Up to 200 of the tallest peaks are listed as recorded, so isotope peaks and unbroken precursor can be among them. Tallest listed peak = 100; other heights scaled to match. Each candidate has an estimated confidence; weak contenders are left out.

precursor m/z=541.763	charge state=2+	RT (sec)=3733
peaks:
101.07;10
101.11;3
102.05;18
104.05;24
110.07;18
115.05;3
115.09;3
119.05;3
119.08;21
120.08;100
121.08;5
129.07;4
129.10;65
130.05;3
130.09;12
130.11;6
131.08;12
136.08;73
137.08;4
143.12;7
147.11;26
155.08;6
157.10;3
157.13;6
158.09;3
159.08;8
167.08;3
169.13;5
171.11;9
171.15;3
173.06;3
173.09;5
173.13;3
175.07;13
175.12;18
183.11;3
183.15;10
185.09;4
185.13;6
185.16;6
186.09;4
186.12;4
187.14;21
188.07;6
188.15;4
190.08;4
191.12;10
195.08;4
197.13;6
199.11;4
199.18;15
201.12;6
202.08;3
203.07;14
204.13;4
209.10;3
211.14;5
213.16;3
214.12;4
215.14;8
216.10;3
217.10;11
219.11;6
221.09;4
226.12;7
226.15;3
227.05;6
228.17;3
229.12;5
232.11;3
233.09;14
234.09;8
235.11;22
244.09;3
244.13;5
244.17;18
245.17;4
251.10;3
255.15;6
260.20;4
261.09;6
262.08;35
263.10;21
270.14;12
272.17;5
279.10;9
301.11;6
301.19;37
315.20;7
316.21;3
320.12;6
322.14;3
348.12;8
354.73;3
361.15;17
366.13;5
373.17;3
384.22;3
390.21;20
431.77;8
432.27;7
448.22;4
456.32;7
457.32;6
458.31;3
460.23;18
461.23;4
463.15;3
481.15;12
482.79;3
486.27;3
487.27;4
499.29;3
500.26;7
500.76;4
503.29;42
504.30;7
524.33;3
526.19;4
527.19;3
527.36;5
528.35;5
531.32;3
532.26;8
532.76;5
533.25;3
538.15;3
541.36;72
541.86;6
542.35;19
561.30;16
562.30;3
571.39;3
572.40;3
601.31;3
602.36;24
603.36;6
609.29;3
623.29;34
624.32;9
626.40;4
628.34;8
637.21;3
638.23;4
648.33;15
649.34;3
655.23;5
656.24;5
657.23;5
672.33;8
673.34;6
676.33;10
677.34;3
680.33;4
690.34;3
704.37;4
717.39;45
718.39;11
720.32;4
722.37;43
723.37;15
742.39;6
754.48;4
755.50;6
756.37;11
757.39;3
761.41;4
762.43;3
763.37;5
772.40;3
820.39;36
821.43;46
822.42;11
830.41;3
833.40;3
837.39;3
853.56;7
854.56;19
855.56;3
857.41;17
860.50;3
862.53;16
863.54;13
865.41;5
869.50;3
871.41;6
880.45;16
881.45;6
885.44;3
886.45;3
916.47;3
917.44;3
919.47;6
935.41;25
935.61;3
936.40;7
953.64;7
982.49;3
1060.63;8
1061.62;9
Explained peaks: 175.12 y1 +R | 272.17 y2 +P | 460.23 y4 +GM | 722.37 y6 +VY | 821.43 y7 +V | 262.08 b2 +TC(cam) | 361.15 b3 +V | 158.09 y1-NH3 | 255.15 y2-NH3 | 234.09 a2 | 532.76 p-H2O 2+ | 104.05 imm M | 136.08 imm Y | 137.08 imm Y 13C | 461.23 y4 13C | 723.37 y6 13C
Best candidate: TC(cam)VVYGMPR - 90%
Calculated monoisotopic mass: 1081.5049 Da; Share of listed intensity explained: 17%; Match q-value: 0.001; Precursor neutral mass: 1081.511 Da
Probably mixed in: FDGSDLM(ox)PGK, 2+, precursor 541.75. Ions: 147.11 y1 | 204.13 y2 | 263.10 b2 | 301.19 y3 | 320.12 b3 | 448.22 y4 | 676.33 y6 | 820.39 y8 | 935.41 y9

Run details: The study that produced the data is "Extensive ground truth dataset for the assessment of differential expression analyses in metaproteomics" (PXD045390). For digestion, trypsin was used. Instrument: Orbitrap Exploris 480, HCD.